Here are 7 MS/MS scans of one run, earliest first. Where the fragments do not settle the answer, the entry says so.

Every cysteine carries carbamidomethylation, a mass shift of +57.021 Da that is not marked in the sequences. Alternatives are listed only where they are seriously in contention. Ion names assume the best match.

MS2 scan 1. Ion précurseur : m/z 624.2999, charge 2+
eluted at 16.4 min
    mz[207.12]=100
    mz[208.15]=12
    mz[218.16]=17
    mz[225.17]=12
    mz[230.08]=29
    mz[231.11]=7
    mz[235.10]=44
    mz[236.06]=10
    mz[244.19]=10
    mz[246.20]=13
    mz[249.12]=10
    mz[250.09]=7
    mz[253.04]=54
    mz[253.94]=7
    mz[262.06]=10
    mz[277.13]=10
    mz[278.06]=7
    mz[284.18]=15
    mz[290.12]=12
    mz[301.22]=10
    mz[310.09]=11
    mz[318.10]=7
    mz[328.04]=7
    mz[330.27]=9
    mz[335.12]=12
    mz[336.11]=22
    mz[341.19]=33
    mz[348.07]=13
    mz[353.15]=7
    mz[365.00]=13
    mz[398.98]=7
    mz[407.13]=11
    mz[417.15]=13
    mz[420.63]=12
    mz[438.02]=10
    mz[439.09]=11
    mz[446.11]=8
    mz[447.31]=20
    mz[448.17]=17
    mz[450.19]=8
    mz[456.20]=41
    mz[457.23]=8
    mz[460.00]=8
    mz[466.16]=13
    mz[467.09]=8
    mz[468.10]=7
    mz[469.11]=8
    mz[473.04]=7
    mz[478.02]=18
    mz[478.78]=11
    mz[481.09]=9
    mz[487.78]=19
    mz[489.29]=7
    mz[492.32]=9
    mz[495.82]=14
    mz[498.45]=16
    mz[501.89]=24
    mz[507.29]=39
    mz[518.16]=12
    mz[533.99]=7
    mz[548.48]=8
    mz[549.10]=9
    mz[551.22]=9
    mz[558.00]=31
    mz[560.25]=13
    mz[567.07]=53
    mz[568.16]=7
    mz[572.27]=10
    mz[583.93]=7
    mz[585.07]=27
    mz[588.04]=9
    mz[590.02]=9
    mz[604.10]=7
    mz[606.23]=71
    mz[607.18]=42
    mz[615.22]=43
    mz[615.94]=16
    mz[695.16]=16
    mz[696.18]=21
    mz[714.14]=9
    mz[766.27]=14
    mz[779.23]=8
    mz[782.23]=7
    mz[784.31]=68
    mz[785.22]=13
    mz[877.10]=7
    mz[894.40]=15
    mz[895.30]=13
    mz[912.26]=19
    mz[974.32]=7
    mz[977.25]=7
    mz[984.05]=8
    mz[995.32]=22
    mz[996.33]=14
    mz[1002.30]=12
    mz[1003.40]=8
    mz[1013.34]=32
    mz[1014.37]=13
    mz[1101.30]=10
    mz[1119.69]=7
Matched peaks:
y_2+: 246.20
y_4+: 466.16
y_6+: 779.23
y_7+: 894.40
y_8+: 995.32
y_8++: 498.45
y_9++: 567.07
b_2+: 253.04
b_4+: 469.11
b_6+: 782.23
b_8+: 1002.30
b_9+: 1101.30
b_2-H2O+: 235.10
b_3-H2O+: 336.11
a_2+: 225.17
p-H2O++: 615.22
y_8+ 13C: 996.33
b_8+ 13C: 1003.40
Ranking:
1) DHTDK(but)DGYVK (85%)
Error: +1.8 ppm; Explained intensity: 23%; Residues the ladder does not order: K5-D6, G7-Y8

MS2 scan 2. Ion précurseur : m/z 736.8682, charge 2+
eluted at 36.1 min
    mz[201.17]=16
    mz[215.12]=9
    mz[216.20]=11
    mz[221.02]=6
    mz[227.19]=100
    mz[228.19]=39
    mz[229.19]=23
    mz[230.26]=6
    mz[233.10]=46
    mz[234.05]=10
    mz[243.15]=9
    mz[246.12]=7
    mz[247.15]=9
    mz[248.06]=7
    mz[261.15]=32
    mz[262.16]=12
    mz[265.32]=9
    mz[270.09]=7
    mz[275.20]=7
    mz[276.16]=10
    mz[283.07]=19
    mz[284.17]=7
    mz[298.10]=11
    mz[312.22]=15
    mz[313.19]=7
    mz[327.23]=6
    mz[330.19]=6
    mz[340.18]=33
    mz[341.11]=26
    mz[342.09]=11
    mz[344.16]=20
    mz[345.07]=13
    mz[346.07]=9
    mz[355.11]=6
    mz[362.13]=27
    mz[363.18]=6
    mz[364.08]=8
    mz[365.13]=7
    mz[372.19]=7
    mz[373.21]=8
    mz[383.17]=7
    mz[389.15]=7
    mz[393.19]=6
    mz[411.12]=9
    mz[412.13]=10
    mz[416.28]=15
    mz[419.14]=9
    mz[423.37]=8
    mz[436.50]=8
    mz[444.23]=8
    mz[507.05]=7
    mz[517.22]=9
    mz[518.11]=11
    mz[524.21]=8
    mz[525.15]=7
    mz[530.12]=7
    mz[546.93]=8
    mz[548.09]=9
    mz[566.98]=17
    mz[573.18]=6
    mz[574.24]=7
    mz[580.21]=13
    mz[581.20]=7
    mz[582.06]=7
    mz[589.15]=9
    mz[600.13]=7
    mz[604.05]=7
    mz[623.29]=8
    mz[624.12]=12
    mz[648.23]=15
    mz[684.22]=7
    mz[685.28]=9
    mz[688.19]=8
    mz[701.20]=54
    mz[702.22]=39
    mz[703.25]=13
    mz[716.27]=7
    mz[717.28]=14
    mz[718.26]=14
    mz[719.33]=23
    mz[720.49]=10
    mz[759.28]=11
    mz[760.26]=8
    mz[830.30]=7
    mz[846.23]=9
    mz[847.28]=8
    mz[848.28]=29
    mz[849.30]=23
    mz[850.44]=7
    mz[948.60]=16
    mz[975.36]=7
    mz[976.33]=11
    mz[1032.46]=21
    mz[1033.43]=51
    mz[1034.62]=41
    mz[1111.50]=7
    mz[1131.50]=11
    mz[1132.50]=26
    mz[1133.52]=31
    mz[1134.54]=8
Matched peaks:
y_2+: 275.20
y_4+: 419.14
y_7+: 701.20
y_8+: 848.28
b_2+: 261.15
b_5+: 624.12
y_5-NH3+: 530.12
y_7-NH3+: 684.22
y_8-H2O+: 830.30
b_2-H2O+: 243.15
b_4-H2O+: 507.05
a_2+: 233.10
b_3-H2O+ or y_3-H2O+: 344.16
b_3+ or y_3+: 362.13
Ranking:
1) M(ox)ITYVFPGQGSQK with an M+1 precursor (70%)
2) M(ox)ITYVFPGQGSQ(deam)K (25%)

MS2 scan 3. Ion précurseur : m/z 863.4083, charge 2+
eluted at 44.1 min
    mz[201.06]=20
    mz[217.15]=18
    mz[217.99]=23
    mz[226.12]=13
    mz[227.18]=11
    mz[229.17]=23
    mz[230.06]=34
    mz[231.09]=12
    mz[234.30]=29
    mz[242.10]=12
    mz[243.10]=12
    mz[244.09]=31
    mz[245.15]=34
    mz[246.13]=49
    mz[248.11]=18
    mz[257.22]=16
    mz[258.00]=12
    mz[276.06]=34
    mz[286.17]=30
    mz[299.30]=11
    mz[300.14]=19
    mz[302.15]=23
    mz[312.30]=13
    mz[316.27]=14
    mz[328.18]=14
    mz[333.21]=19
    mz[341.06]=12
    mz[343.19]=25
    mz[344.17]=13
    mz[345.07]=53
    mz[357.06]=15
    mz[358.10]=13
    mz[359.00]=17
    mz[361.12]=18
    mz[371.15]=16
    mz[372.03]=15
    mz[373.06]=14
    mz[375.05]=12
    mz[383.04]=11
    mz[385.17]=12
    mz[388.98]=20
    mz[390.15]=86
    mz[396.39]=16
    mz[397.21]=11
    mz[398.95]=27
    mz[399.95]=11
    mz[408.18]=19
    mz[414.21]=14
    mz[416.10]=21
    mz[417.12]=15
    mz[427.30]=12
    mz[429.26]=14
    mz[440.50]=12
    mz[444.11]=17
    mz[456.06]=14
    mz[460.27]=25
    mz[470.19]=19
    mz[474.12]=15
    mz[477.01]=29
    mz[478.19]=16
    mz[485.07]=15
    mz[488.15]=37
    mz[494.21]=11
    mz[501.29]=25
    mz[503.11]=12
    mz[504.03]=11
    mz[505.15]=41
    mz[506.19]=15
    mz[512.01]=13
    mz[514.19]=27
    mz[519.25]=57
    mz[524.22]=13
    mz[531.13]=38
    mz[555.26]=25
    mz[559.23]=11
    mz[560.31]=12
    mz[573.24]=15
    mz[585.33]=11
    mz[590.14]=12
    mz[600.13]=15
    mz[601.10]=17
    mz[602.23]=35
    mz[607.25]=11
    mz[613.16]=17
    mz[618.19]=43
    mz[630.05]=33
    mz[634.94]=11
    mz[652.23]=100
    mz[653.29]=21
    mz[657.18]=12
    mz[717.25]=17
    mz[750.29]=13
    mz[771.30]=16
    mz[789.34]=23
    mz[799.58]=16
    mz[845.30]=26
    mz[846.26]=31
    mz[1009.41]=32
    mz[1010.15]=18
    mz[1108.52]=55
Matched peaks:
y_4+: 408.18
y_5+: 555.26
y_6+: 652.23
y_7+: 789.34
y_9+: 1009.41
y_10+: 1108.52
b_2+: 276.06
b_5+: 505.15
b_6+: 618.19
b_7+: 717.25
y_4-H2O+: 390.15
b_3-H2O+: 359.00
b_4-H2O+: 416.10
b_5-NH3+: 488.15
b_6-H2O+: 600.13
b_6-NH3+: 601.10
a_2+: 248.11
b_5+ 13C: 506.19
y_6+ 13C: 653.29
Ranking:
1) N(deam)CTGAIVGYHPFGGFK (95%)
Error: +2.3 ppm; Explained intensity: 29%; Residues the ladder does not order: N1-C2, T3-A5, G8-Y9, G13-K16

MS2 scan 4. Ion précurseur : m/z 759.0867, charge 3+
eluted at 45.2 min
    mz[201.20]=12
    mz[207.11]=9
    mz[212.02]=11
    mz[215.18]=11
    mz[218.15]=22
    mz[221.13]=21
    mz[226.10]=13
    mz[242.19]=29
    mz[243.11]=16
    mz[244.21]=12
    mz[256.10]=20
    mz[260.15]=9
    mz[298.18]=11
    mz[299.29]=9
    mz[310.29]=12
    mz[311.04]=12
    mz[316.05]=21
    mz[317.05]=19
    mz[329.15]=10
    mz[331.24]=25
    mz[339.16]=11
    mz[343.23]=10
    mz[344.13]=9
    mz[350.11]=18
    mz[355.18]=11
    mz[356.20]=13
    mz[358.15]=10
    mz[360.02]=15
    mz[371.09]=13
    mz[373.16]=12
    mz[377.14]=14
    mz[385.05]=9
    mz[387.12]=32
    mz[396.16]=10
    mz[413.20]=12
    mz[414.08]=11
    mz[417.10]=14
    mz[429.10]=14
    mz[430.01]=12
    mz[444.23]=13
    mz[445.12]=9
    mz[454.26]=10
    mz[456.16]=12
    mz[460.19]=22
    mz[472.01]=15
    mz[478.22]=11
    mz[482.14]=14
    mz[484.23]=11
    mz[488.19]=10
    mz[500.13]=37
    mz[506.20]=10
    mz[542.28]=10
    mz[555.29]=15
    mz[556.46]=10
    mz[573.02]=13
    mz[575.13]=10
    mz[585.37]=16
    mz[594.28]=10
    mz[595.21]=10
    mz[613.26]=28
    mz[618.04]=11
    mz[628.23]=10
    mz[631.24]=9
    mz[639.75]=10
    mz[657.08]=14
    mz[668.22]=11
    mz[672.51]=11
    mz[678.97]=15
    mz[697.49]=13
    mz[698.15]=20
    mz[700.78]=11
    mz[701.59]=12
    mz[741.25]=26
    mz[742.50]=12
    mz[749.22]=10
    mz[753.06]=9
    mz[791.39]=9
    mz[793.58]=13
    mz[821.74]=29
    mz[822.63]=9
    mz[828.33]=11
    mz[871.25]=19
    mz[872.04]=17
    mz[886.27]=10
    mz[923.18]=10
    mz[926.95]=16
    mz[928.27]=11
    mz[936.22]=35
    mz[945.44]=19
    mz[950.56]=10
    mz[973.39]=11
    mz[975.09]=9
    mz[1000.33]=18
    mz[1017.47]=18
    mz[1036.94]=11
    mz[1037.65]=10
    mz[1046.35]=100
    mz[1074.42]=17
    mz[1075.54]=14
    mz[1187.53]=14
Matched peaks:
y_2+: 218.15
y_3+: 331.24
y_4+: 460.19
y_8+: 945.44
y_10+: 1187.53
y_10++: 594.28
y_13++: 793.58
y_16++: 936.22
y_17++: 1017.47
y_18++: 1046.35
b_3+: 242.19
b_9++: 488.19
y_5-H2O+: 555.29
b_4-H2O+: 387.12
Ranking:
1) ALGYEVGK(but)SLLEEDKIELAK (90%)
Error: +1.0 ppm; Explained intensity: 24%; Residues the ladder does not order: A1-L2, E5-G7, K8-S9, L11-E12, E13-I16, A19-K20

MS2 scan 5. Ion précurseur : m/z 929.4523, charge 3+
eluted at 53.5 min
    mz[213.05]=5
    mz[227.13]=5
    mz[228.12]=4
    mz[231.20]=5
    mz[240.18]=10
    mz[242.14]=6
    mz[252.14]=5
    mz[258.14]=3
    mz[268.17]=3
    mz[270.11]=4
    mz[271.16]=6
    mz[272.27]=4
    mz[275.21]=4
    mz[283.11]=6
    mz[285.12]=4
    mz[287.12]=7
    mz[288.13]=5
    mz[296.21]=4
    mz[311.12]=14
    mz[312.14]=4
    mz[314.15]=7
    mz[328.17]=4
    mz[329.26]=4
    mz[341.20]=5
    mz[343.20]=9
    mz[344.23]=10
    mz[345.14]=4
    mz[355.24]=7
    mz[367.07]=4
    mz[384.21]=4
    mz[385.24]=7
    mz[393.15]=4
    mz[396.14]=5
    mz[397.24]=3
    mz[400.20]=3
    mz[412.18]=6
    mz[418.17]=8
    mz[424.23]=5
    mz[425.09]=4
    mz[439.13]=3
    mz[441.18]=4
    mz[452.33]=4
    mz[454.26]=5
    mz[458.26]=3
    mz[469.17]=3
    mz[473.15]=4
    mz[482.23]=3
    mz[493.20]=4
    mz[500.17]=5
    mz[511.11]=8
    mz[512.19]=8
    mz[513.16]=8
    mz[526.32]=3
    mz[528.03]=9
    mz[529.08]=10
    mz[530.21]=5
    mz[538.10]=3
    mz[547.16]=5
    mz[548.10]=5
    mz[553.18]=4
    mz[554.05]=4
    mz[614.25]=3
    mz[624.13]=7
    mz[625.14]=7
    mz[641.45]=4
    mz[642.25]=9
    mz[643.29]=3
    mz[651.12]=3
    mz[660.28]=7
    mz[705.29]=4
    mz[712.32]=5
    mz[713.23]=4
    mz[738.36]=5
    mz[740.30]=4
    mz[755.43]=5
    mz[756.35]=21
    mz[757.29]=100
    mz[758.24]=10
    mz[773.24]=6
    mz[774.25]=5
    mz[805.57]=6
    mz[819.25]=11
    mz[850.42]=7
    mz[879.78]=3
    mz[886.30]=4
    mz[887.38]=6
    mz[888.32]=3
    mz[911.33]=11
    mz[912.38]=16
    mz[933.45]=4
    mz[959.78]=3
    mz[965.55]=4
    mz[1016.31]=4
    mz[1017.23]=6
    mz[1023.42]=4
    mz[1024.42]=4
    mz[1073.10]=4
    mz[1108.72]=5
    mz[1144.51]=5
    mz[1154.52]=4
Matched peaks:
y_3+: 418.17
y_4+: 547.16
y_5+: 660.28
y_8++: 512.19
y_23+++: 819.25
b_5+: 500.17
b_7+: 642.25
y_2-H2O+: 343.20
y_2-NH3+: 344.23
y_4-H2O+: 529.08
y_6-NH3+: 756.35
y_21-H2O+++: 757.29
Ranking:
1) ETTPAAAIN(deam)CFADGGTNAHLIIEGWR (40%)
2) ETTPAAAINCFADGGTNAHLIIEGWR with an M+1 precursor (20%)
3) ETTPAAAINCFADGGTN(deam)AHLIIEGWR (15%)

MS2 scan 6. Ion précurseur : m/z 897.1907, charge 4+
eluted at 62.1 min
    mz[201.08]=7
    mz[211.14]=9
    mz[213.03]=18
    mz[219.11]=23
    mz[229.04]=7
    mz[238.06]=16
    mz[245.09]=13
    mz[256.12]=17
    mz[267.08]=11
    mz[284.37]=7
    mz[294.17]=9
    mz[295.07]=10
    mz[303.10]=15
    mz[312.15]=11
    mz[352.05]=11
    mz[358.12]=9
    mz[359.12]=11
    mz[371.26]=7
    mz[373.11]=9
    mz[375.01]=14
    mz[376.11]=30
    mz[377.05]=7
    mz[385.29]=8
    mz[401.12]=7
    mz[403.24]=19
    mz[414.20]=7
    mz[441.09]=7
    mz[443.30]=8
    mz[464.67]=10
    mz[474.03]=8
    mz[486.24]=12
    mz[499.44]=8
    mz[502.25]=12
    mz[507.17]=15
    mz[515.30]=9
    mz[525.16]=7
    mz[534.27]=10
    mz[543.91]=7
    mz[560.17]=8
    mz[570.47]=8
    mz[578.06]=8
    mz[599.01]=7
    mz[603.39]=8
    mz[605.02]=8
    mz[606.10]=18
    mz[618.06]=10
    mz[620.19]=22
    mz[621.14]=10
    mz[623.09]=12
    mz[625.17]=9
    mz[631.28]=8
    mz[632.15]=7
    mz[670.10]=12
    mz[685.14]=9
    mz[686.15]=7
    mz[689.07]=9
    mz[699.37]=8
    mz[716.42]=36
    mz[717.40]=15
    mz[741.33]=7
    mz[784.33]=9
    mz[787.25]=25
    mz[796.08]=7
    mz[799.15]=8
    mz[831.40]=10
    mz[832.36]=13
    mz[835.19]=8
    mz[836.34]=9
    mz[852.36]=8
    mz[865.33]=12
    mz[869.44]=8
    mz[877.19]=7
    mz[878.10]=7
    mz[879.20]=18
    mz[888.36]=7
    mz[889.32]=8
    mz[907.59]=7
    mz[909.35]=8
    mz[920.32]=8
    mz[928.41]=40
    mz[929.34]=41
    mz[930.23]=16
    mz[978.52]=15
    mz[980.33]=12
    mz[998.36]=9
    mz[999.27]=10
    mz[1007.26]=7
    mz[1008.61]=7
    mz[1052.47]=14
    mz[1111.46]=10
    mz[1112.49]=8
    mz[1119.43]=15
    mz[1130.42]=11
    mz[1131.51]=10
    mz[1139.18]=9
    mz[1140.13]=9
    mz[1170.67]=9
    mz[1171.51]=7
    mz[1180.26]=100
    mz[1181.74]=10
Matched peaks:
y_2+: 303.10
y_6+: 716.42
y_7+: 831.40
y_8+: 928.41
y_13++: 741.33
y_16++: 929.34
y_17++: 978.52
b_2+: 295.07
b_3+: 352.05
b_6+: 623.09
b_8+: 835.19
b_9+: 998.36
b_16++: 865.33
y_3-NH3+: 401.12
y_6-NH3+: 699.37
b_9-H2O+: 980.33
b_10-H2O+: 1111.46
a_2+: 267.08
y_6+ 13C: 717.40
b_10-H2O+ 13C: 1112.49
Ranking:
1) YMGASLPDYMVPSAFVEMDELPLTPN(deam)GKLDRK (80%)

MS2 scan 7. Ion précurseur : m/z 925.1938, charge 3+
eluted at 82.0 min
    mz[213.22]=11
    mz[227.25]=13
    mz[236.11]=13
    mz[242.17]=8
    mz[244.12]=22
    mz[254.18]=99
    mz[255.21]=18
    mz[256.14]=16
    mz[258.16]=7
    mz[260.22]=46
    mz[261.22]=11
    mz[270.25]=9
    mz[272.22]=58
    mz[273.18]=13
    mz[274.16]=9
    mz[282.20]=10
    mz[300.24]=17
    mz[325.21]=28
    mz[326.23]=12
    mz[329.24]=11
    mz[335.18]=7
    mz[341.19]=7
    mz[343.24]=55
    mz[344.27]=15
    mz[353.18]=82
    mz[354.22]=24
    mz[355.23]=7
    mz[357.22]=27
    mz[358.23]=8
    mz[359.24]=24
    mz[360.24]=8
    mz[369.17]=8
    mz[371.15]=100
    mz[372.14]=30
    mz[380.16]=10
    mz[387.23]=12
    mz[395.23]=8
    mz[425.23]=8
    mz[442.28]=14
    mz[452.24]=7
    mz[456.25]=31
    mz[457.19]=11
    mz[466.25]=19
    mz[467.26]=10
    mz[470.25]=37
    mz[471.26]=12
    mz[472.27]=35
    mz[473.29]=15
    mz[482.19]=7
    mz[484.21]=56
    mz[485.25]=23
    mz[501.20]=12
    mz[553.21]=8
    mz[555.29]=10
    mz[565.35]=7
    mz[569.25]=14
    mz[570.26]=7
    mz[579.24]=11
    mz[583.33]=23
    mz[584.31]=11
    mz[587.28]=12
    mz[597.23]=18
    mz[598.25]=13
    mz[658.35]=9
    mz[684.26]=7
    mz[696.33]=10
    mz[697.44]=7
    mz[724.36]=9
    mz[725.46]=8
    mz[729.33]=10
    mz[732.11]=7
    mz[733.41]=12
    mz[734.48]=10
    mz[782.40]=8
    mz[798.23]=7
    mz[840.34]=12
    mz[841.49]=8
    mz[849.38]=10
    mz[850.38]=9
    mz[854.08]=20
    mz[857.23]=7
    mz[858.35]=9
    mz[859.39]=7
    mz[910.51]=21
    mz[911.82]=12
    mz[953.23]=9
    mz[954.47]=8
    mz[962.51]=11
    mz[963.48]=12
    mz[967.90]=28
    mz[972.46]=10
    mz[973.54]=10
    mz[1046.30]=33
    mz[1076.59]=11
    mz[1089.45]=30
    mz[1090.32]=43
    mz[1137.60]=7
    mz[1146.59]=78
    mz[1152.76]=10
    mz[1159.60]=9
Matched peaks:
y_2+: 260.22
y_3+: 359.24
y_4+: 472.27
y_5+: 587.28
y_6+: 658.35
y_7+: 729.33
y_9+: 972.46
y_13++: 733.41
y_20++: 1089.45
b_3+: 272.22
b_4+: 371.15
b_5+: 484.21
b_7+: 684.26
y_2-H2O+: 242.17
y_3-H2O+: 341.19
b_3-H2O+: 254.18
b_4-H2O+: 353.18
b_5-H2O+: 466.25
a_3+: 244.12
a_5+: 456.25
b_4-H2O+ 13C: 354.22
y_3+ 13C: 360.24
b_4+ 13C: 372.14
b_5+ 13C: 485.25
Ranking:
1) PSSVILSGVLLLEHLGWNEAADLVIK (90%)
2) SPSVILSGVLLLEHLGWNEAADLVIK (5%)
Error: +6.1 ppm; Explained intensity: 42%; Residues the ladder does not order: P1-S3, G8-E13, H14-W17, N18-E19, I25-K26

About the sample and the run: The sample is from Bacillus subtilis subsp. subtilis NCIB 3610 = ATCC 6051 = DSM 10. Digested with trypsin. Tandem mass spectra were obtained by HCD. Low-resolution MS/MS; allow 0.5 m/z on fragment masses.